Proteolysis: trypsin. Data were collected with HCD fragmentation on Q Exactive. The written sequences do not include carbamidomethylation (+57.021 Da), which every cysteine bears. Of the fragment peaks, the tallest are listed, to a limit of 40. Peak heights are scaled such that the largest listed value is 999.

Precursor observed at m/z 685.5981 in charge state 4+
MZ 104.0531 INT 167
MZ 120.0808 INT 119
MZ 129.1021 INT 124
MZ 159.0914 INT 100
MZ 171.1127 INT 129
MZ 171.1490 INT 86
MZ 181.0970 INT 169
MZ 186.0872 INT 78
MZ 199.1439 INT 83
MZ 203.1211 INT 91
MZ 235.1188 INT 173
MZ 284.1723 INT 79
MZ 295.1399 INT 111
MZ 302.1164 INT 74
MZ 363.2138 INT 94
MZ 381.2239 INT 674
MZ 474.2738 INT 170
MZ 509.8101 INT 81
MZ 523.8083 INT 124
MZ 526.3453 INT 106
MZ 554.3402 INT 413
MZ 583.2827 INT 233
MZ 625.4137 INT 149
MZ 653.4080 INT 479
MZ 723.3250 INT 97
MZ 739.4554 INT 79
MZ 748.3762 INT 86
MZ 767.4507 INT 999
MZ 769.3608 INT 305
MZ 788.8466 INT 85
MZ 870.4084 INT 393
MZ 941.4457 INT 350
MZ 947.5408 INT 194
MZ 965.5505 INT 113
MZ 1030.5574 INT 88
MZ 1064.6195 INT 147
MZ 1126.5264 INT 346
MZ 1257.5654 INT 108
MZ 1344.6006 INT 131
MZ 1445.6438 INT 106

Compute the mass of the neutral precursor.
Using (m/z − 1.00728) × 4, the mass is 2738.363 Da.

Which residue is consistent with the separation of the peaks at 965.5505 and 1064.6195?
It works out to 99.0690, which fits valine (V) (residue mass 99.0684).

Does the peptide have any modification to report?
None.

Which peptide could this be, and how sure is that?
  IRVNAVNPTVVMTSMGQATWSDPHK (prob. 99%)

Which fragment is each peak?
b7 at 767.4507 | y3 at 381.2239 | b6 at 653.4080 | b5 at 554.3402 | y7 at 870.4084 | y8 at 941.4457 | y10 at 1126.5264 | y6 at 769.3608 | y5 at 583.2827 | b9-H2O at 947.5408 | PH internal at 235.1188 | b9-H2O++ at 474.2738 | imm(M) at 104.0531 | a6 at 625.4137 | b10 at 1064.6195 | y12 at 1344.6006 | AV internal at 171.1127 | y1-H2O at 129.1021 | b10-H2O++ at 523.8083 | b9 at 965.5505 | y11 at 1257.5654 | y13 at 1445.6438 | a5 at 526.3453 | imm(W) at 159.0914 | y13++ at 723.3250 | y3-H2O at 363.2138 | VV-CO internal at 171.1490 | y14++ at 788.8466 | VV internal at 199.1439 | y2 at 284.1723 | a7 at 739.4554 | NA internal at 186.0872

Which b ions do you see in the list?
b5, b6, b7, b9 and b10.

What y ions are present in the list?
y2, y3, y5, y6, y7, y8, y10, y11, y12, y13 and y14.